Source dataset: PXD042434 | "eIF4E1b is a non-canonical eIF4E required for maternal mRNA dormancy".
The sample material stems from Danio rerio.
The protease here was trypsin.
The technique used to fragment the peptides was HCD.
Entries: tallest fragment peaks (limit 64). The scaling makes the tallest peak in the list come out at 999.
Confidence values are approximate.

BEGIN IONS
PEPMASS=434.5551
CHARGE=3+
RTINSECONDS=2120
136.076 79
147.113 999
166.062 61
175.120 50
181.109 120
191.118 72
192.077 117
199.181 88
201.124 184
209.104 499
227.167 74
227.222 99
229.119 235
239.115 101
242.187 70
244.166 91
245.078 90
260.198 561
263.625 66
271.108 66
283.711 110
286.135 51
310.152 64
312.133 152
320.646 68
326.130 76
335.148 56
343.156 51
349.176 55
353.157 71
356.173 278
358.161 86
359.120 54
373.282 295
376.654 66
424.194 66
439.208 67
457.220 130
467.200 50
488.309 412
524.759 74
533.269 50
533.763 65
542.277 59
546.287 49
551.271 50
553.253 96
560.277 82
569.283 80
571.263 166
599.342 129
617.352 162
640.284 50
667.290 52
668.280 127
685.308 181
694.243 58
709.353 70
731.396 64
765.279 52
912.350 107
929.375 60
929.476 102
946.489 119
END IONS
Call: FAHTNNEDLLK
Confidence: 99%
Could also be: none
Mods: none
Monoisotopic mass: 1300.6412 Da
Intensity explained: 76%
Bonds covered: 9 of 10
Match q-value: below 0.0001
Source protein: Protein disulfide-isomerase (pdia3, A0A8M1NXI0)
Precursor neutral mass: 1300.643 Da
Order not fixed by the main ion series: F1-A2
Matched peaks:
147.113  y1
181.109  internal-AH-CO
191.118  a2
201.124  internal-DL-CO
209.104  internal-AH
229.119  internal-DL
239.115  internal-HT
242.187  y2-H2O
245.078  internal-ED
260.198  y2
286.135  b5^2+
310.152  internal-AHT
335.148  internal-HTN-H2O
343.156  b6^2+
353.157  internal-HTN
356.173  b3
358.161  internal-EDL
359.120  internal-NED
373.282  y3
424.194  internal-AHTN
439.208  b4-H2O
457.220  b4
467.200  internal-HTNN
488.309  y4
533.269  y9-H2O^2+
533.763  y9-NH3^2+
542.277  y9^2+
553.253  b5-H2O
569.283  y10-NH3^2+
571.263  b5
599.342  y5-H2O
617.352  y5
667.290  b6-H2O
668.280  b6-NH3
685.308  b6
731.396  y6
912.350  b8-NH3
929.375  b8
946.489  y8